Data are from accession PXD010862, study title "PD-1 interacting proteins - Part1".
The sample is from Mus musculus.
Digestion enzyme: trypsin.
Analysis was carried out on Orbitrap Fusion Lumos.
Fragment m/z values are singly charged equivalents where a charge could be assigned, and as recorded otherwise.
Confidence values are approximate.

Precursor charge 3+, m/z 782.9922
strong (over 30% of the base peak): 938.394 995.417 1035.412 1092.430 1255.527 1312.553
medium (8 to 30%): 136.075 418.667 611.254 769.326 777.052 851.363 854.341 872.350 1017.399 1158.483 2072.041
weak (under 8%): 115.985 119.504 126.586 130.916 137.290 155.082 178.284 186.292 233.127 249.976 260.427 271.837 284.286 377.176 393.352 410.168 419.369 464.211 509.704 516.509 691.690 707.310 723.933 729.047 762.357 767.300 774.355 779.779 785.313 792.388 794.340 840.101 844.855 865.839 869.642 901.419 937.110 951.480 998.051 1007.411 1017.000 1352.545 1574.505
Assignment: HGSGSGQSSSYGPYGSGSGWSS[Formyl]SR
ID confidence: toss-up, 45%
Next best: HGSGSGQSSSYGPYGSGSGWSSS[Formyl]R, toss-up, 45%; another sequence or form, long shot, 10%
Same sequence; the site is what is uncertain.
Source protein: Hornerin (HRNR, Q86YZ3)
Observed mass: 2345.955 Da
Fragment assignments, assuming the first: 377.18 y3, 464.21 y4, 707.31 y6, 794.34 y7, 851.36 y8, 938.39 y9, 995.42 y10, 1158.48 y11, 1255.53 y12, 1312.55 y13, 611.25 b7, 785.31 b9, 872.35 b10, 1035.41 b11, 1092.43 b12, 1352.55 b14, 767.30 b9-H2O, 854.34 b10-H2O, 1017.40 b11-H2O, 509.70 b11-NH3 2+, 1007.41 a11, 155.08 internal GP, 136.08 Y immonium